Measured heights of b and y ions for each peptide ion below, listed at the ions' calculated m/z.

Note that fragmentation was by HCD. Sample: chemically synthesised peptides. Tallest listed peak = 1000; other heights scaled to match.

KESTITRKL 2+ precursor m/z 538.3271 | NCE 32
258.145, int 67 (b2)
260.197, int 35 (y2)
345.177, int 38 (b3)
416.298, int 36 (y3)
472.780, int 113 (b8^2)
474.280, int 58 (y8^2)
517.346, int 135 (y4)
630.430, int 146 (y5)
731.477, int 155 (y6)
816.457, int 63 (b7)
818.509, int 1000 (y7)
947.552, int 682 (y8)

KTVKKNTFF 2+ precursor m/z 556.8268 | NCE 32
166.086, int 262 (y1)
230.150, int 100 (b2)
313.155, int 352 (y2)
329.218, int 73 (b3)
400.753, int 91 (b7^2)
442.255, int 66 (y7^2)
474.287, int 1000 (b8^2)
492.779, int 217 (y8^2)
656.340, int 314 (y5)
784.435, int 342 (y6)
800.499, int 125 (b7)
883.504, int 403 (y7)
984.551, int 510 (y8)

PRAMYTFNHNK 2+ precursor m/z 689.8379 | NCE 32
147.113, int 184 (y1)
254.161, int 176 (b2)
261.156, int 543 (y2)
325.198, int 26 (b3)
398.215, int 211 (y3)
456.239, int 47 (b4)
491.234, int 37 (b8^2)
512.258, int 73 (y4)
559.764, int 463 (b9^2)
616.785, int 584 (b10^2)
619.302, int 107 (b5)
641.311, int 41 (y10^2)
659.326, int 58 (y5)
720.350, int 122 (b6)
760.374, int 36 (y6)
867.418, int 223 (b7)
923.437, int 30 (y7)
981.461, int 1000 (b8)
1118.520, int 293 (b9)
1125.515, int 66 (y9)
1232.563, int 45 (b10)

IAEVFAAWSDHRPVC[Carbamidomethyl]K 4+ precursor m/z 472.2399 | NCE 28
147.113, int 418 (y1)
185.128, int 493 (b2)
307.143, int 75 (y2)
314.171, int 145 (b3)
395.526, int 170 (y9^3)
398.716, int 530 (y6^2)
413.239, int 80 (b4)
419.205, int 59 (y10^3)
456.229, int 100 (y7^2)
491.907, int 125 (y12^3)
499.745, int 566 (y8^2)
560.308, int 168 (b5)
591.623, int 86 (y15^3)
592.785, int 869 (y9^2)
628.304, int 923 (y10^2)
631.345, int 86 (b6)
659.366, int 95 (y5)
663.822, int 1000 (y11^2)
702.382, int 159 (b7)
737.356, int 956 (y12^2)
786.891, int 458 (y13^2)
796.425, int 136 (y6)

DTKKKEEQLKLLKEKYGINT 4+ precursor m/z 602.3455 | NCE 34
120.066, int 1000 (y1)
173.092, int 30 (b3^2)
201.127, int 99 (b5^3)
217.082, int 559 (b2)
234.108, int 263 (y2)
301.187, int 47 (b5^2)
345.177, int 40 (b3)
365.708, int 45 (b6^2)
430.230, int 61 (b7^2)
436.262, int 28 (y11^3)
447.929, int 49 (b11^3)
473.272, int 86 (b4)
476.759, int 33 (y8^2)
485.624, int 20 (b12^3)
494.259, int 116 (b8^2)
528.322, int 151 (b13^3)
550.801, int 231 (b9^2)
571.337, int 66 (b14^3)
589.843, int 36 (y10^2)
601.367, int 58 (b5)
614.035, int 66 (b15^3)
614.848, int 259 (b10^2)
645.370, int 46 (y16^3)
653.890, int 50 (y11^2)
668.389, int 52 (b16^3)
671.390, int 300 (b11^2)
687.397, int 238 (b17^3)
688.068, int 120 (y17^3)
695.372, int 60 (y6)
710.432, int 110 (y12^2)
725.091, int 386 (b18^3)
727.932, int 192 (b12^2)
730.409, int 56 (b6)
730.767, int 43 (y18^3)
763.106, int 151 (b19^3)
764.449, int 55 (y19^3)
791.980, int 28 (b13^2)
824.415, int 78 (y7)
856.501, int 47 (b14^2)
859.452, int 38 (b7)
952.510, int 46 (y8)
987.511, int 35 (b8)
1031.599, int 25 (y17^2)
1100.595, int 62 (b9)

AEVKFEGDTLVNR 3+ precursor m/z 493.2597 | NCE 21
175.119, int 28 (y1)
194.619, int 32 (y3^2)
201.087, int 326 (b2)
251.161, int 112 (y4^2)
289.162, int 188 (y2)
300.155, int 36 (b3)
301.685, int 84 (y5^2)
352.684, int 17 (b6^2)
359.198, int 8 (y6^2)
381.195, int 9 (b7^2)
388.230, int 1000 (y3)
428.250, int 15 (b4)
438.709, int 73 (b8^2)
489.232, int 257 (b9^2)
501.314, int 364 (y4)
525.764, int 12 (y9^2)
545.774, int 43 (b10^2)
575.319, int 12 (b5)
589.812, int 115 (y10^2)
595.309, int 13 (b11^2)
602.362, int 160 (y5)
639.346, int 699 (y11^2)
703.867, int 93 (y12^2)
704.361, int 111 (b6)
717.389, int 28 (y6)
761.383, int 32 (b7)
774.410, int 35 (y7)
876.410, int 173 (b8)
903.453, int 12 (y8)
977.457, int 264 (b9)
1050.521, int 36 (y9)
1090.542, int 50 (b10)

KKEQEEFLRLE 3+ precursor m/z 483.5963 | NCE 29
129.102, int 116 (b2^2)
148.060, int 195 (y1)
257.197, int 26 (b2)
257.653, int 12 (b4^2)
261.145, int 68 (y2)
265.668, int 23 (y4^2)
322.174, int 57 (b5^2)
339.203, int 154 (y5^2)
386.240, int 24 (b3)
386.695, int 163 (b6^2)
417.246, int 410 (y3)
460.230, int 91 (b7^2)
514.298, int 62 (b4)
516.772, int 10 (b8^2)
530.330, int 856 (y4)
594.822, int 78 (b9^2)
643.341, int 93 (b5)
651.364, int 47 (b10^2)
660.843, int 180 (y10^2)
677.398, int 1000 (y5)
772.384, int 74 (b6)
806.441, int 281 (y6)
919.452, int 15 (b7)
935.483, int 37 (y7)
1063.542, int 10 (y8)

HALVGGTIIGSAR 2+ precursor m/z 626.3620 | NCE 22
175.119, int 17 (y1)
209.103, int 1000 (b2)
322.187, int 486 (b3)
333.188, int 13 (y3)
390.210, int 96 (y4)
421.256, int 604 (b4)
478.277, int 119 (b5)
503.294, int 66 (y5)
535.299, int 38 (b6)
557.833, int 19 (y12^2)
616.378, int 41 (y6)
636.346, int 17 (b7)
717.425, int 41 (y7)
749.430, int 39 (b8)
774.447, int 134 (y8)
831.468, int 880 (y9)
862.515, int 63 (b9)
930.537, int 697 (y10)
1043.621, int 963 (y11)
1114.658, int 200 (y12)

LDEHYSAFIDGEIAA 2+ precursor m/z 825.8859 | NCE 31
161.092, int 352 (y2)
229.118, int 169 (b2)
274.176, int 133 (y3)
482.214, int 57 (b8^2)
495.220, int 150 (b4)
538.756, int 71 (b9^2)
596.269, int 163 (b10^2)
624.780, int 149 (b11^2)
658.283, int 294 (b5)
689.302, int 125 (b12^2)
745.315, int 181 (b6)
816.352, int 434 (b7)
963.421, int 1000 (b8)
1076.505, int 536 (b9)
1191.532, int 239 (b10)
1248.553, int 257 (b11)
1377.596, int 904 (b12)

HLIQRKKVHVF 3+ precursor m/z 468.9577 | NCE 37
166.086, int 1000 (y1)
251.150, int 573 (b2)
265.155, int 126 (y2)
502.330, int 352 (b8^2)
570.859, int 418 (b9^2)
577.861, int 90 (y9^2)
634.404, int 114 (y10^2)
1003.652, int 132 (b8)

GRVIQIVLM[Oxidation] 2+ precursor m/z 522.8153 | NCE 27
166.053, int 701 (y1)
214.130, int 5 (b2)
277.674, int 40 (b5^2)
279.137, int 830 (y2)
313.198, int 7 (b3)
334.216, int 79 (b6^2)
378.206, int 99 (y3)
383.750, int 109 (b7^2)
426.282, int 53 (b4)
440.292, int 19 (b8^2)
554.341, int 148 (b5)
619.348, int 10 (y5)
667.425, int 450 (b6)
766.493, int 1000 (b7)
879.577, int 585 (b8)